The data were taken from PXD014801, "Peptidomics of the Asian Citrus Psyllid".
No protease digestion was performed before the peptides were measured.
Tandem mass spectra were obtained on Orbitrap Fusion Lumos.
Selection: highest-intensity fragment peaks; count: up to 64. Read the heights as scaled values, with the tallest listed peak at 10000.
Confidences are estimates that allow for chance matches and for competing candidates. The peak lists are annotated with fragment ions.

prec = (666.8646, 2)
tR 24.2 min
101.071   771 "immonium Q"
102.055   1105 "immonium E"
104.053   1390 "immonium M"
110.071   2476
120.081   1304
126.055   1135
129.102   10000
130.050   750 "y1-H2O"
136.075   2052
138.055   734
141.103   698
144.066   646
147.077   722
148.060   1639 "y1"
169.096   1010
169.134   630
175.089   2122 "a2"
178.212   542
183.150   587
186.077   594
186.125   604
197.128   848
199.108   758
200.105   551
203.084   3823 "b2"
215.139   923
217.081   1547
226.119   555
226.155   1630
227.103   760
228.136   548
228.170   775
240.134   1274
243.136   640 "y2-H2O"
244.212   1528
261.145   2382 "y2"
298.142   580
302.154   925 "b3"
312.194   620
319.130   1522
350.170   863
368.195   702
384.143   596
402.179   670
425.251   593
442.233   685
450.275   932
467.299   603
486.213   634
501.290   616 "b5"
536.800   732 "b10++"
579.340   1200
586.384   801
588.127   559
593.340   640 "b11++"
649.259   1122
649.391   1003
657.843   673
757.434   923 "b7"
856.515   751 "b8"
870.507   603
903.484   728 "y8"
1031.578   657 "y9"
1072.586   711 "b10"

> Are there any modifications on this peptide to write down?
No reportable modification.

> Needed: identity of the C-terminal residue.
E = glutamate.

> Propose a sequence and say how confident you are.
MAVKAKQVSELE
Posterior probability: 0.99
Lower-ranked matches: none

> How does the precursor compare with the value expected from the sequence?
Against the calculated m/z of 666.8632, the error is +2.1 ppm.